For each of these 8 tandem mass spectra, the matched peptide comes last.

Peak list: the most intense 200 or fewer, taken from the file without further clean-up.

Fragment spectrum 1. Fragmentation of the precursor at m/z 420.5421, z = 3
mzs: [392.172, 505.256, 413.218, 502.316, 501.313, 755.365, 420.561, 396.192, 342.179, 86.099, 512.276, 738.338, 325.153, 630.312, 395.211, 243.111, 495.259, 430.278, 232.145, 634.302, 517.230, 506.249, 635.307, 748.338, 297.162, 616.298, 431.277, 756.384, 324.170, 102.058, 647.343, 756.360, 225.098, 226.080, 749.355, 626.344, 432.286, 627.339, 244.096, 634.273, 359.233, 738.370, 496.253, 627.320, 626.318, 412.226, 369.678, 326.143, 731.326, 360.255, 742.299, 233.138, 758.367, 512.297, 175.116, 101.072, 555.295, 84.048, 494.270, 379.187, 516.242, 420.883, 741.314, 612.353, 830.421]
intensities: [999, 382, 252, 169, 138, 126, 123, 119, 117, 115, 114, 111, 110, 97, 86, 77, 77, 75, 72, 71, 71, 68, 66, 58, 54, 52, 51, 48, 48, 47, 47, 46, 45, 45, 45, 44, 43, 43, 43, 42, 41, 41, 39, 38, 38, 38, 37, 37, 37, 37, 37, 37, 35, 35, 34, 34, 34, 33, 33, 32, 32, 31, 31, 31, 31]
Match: QNVAVNELC[+57.0215]GR
Posterior probability: 99%
Formula: C50H86N18O18S; Share of listed intensity explained: 63%; Bond coverage: 9 of 10; Precursor neutral mass: 1258.604 Da
Identified fragments: immonium L/I 86.099; a1 101.072; y1 175.116; b2-18 225.098; b2-17 226.080; y2 232.145; b2 243.111; b3-18 324.170; b3-17 325.153; b3 342.179; y3 392.172; b4-18 395.211; b4-17 396.192; b4 413.218; b5-18 494.270; b5-17 495.259; y4 505.256; b5 512.276; y5-18 616.298; b6 626.318; parent^2 630.312; y5 634.302; y6-17 731.326; b7-17 738.338; y6 748.338; b7 755.365

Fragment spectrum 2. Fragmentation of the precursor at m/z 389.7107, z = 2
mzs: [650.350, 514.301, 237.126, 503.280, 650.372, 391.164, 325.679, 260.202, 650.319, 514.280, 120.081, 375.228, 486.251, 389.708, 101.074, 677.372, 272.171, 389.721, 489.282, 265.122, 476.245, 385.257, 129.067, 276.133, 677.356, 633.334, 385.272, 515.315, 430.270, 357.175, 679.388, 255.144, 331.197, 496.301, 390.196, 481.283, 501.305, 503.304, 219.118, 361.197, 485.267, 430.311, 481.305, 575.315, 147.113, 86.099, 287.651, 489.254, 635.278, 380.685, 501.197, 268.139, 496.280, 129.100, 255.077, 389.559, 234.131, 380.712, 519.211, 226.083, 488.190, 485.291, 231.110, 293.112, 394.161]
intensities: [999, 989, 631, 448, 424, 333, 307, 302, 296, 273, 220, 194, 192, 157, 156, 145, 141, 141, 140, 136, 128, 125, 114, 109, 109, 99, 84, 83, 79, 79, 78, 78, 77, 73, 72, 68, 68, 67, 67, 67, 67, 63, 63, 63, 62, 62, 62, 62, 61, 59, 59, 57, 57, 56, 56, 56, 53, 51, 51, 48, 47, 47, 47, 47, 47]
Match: GAFQDLK
Posterior probability: 99%
Formula: C35H55N9O11; Share of listed intensity explained: 36%; Bond coverage: 6 of 6; Precursor neutral mass: 777.407 Da
Identified fragments: immonium L/I 86.099; immonium F 120.081; b2 129.067; y1 147.113; y2 260.202; b3 276.133; y5^2 325.679; int QDL 357.175; y6^2 361.197; y3 375.228; parent^2 389.708; y4-18 485.267; y4-17 486.251; y4 503.280; b5 519.211; y5-17 633.334; y5 650.350

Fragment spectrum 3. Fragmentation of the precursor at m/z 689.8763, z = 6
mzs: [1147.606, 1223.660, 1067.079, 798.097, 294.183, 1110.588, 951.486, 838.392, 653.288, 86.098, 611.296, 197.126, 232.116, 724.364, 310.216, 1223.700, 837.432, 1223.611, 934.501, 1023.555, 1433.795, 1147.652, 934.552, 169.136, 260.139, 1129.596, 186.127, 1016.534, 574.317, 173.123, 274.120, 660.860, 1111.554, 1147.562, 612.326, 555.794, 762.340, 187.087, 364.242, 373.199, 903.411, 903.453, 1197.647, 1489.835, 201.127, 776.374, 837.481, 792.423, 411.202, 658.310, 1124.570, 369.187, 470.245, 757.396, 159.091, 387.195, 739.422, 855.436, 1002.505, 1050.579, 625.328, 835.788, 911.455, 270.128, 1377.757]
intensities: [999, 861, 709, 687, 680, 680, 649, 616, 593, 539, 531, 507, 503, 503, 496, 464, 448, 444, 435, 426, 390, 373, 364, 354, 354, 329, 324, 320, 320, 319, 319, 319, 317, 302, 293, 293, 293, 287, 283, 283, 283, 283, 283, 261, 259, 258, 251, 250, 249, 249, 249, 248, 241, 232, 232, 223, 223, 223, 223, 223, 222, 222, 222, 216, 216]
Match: VTWLAETTHALPIPVIC[+57.0215]VTYEHLITKPVLGKDEDFK
Posterior probability: 90%
Formula: C192H301N45O54S; Share of listed intensity explained: 48%; Bond coverage: 16 of 35; Precursor neutral mass: 4133.214 Da
Identified fragments: immonium L/I 86.098; immonium W 159.091; b2 201.127; y2 294.183; int IPV 310.216; b3-18 369.187; b3 387.195; int TTHA 411.202; int PVIC[+57.0215] 470.245; b10^2 555.794; y10^2 574.317; b11^2 612.326; y5 653.288; b12^2 660.860; y20^3 798.097; y21^3 835.788; y7 838.392; y8 951.486; y17^2 1016.534; y18^2 1067.079; b10 1110.588; y10-18 1129.596; y10 1147.606; b11 1223.660; b13 1433.795; y13 1489.835

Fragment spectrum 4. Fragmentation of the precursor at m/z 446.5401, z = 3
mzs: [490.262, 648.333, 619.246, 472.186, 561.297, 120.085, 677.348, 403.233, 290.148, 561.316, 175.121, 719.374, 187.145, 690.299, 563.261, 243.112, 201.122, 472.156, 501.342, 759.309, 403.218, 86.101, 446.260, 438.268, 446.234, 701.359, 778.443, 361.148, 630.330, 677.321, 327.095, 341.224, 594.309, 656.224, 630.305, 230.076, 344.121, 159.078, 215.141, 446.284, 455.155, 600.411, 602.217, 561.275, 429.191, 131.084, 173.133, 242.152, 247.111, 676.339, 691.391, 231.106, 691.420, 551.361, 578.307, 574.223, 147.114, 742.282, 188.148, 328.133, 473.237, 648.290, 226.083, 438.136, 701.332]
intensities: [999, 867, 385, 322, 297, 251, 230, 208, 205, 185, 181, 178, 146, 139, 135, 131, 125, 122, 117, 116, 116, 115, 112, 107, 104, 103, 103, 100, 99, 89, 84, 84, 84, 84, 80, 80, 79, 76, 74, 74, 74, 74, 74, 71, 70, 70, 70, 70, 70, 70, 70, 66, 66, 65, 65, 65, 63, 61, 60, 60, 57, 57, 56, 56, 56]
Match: DNNQFASASLDR
Posterior probability: 99%
Formula: C54H84N18O22; Share of listed intensity explained: 54%; Bond coverage: 10 of 11; Precursor neutral mass: 1336.598 Da
Identified fragments: int AS 159.078; y1 175.121; int SL 201.122; b2 230.076; y2 290.148; b3-17 327.095; b3 344.121; y3 403.233; b4-17 455.155; b4 472.186; y4-17 473.237; y4 490.262; y5 561.297; b5-17 602.217; b5 619.246; y6-18 630.330; y6 648.333; b6 690.299; y7-18 701.359; y7 719.374; b7-18 759.309

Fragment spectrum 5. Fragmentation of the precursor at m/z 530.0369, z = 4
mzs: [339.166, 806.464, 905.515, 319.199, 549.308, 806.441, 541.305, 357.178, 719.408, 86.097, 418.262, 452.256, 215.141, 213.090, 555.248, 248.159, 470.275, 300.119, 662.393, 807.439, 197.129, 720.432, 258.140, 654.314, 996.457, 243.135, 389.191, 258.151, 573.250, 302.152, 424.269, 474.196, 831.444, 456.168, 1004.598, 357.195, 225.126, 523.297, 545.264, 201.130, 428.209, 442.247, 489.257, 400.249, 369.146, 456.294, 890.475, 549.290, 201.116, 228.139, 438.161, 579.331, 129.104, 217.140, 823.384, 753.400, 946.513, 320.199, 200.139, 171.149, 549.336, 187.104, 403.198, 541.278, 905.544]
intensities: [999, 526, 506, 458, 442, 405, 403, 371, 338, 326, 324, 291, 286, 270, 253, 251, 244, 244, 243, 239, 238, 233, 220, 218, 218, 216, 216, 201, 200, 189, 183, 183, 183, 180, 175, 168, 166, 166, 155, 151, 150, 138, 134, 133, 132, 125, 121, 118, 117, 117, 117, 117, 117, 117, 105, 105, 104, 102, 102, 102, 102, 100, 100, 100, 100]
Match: EINLAPDSSSVVVSGLMVATK
Posterior probability: 99%
Formula: C91H157N23O32S; Share of listed intensity explained: 56%; Bond coverage: 12 of 20; Precursor neutral mass: 2116.118 Da
Identified fragments: immonium L/I 86.097; y1-18 129.104; a2 215.141; b2-18 225.126; b2 243.135; y2 248.159; int PDS 300.119; int GLM 302.152; y3 319.199; y3 isotope 320.199; b3-18 339.166; b3 357.178; y4-18 400.249; y4 418.262; b4-18 452.256; b5-18 523.297; b5 541.305; y5 549.308; int PDSSSV 573.250; y6 662.393; y7 719.408; y8 806.441; y8 isotope 807.439; b8-17 823.384; y9 905.515; b10-18 996.457; y10 1004.598

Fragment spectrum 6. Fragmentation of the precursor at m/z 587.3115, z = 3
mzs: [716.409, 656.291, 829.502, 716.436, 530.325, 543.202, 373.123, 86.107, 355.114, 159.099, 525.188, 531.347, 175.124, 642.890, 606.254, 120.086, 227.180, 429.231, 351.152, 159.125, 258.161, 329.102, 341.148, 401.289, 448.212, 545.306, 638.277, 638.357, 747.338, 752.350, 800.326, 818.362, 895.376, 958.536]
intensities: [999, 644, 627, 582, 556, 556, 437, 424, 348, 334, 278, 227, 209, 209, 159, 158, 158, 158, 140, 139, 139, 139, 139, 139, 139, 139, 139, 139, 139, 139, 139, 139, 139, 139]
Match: [-17.0265]-QTC[+57.0215]STLSGLLWELIR
Posterior probability: 90%
Formula: C78H126N20O24S; Share of listed intensity explained: 35%; Bond coverage: 5 of 14; Precursor neutral mass: 1758.913 Da
Identified fragments: b3-18 355.114; b3 373.123; y3 401.289; y4 530.325; y5 716.409; b8-18 800.326; y6 829.502

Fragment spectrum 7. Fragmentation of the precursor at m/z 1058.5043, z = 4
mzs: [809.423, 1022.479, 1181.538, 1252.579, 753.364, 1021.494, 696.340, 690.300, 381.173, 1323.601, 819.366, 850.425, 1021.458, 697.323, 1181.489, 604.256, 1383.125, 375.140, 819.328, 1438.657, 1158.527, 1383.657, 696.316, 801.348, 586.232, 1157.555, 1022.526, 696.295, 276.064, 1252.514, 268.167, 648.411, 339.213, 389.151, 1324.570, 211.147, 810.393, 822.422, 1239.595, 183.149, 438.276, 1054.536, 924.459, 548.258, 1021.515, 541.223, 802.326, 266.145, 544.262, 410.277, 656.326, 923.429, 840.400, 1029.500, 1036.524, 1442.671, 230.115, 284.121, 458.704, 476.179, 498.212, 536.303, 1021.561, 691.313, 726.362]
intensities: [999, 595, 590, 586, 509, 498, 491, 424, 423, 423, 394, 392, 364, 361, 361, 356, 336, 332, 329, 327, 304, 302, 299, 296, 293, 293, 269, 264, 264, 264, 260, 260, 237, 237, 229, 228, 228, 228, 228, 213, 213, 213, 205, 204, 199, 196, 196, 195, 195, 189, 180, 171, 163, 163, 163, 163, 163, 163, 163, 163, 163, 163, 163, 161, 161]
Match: C[+57.0215]DVTQSQPLGAVPLPPADC[+57.0215]VLSTLC[+57.0215]LDAAC[+57.0215]PDLPTYC[+57.0215]R
Posterior probability: 90%
Formula: C179H288N48O60S5; Share of listed intensity explained: 18%; Bond coverage: 10 of 37; Precursor neutral mass: 4229.988 Da
Identified fragments: b2 276.064; b3 375.140; b4 476.179; y3 498.212; b5-18 586.232; y5 696.316; b7 819.328; y8 1021.494; y9 1181.489; y11 1323.601; y24^2 1383.125

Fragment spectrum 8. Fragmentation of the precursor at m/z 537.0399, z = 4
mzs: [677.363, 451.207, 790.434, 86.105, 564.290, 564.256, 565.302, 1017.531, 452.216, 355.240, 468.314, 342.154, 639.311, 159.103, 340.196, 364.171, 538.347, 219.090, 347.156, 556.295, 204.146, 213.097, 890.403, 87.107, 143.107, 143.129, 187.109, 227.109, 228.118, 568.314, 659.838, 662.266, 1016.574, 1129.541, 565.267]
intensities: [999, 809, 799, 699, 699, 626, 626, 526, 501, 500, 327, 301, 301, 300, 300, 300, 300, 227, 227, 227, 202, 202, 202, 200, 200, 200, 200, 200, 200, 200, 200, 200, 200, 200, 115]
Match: GILAIAWSMADPELLLSC[+57.0215]GK
Posterior probability: 90%
Formula: C96H157N23O28S2; Share of listed intensity explained: 37%; Bond coverage: 7 of 19; Precursor neutral mass: 2144.130 Da
Identified fragments: y2-17 187.109; b4 355.240; y3 364.171; y4 451.207; b5 468.314; y5 564.290; y6 677.363; y7 790.434

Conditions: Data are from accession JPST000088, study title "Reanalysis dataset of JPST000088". Sample: Homo sapiens. Cleaved with trypsin. MS used: TripleTOF 5600.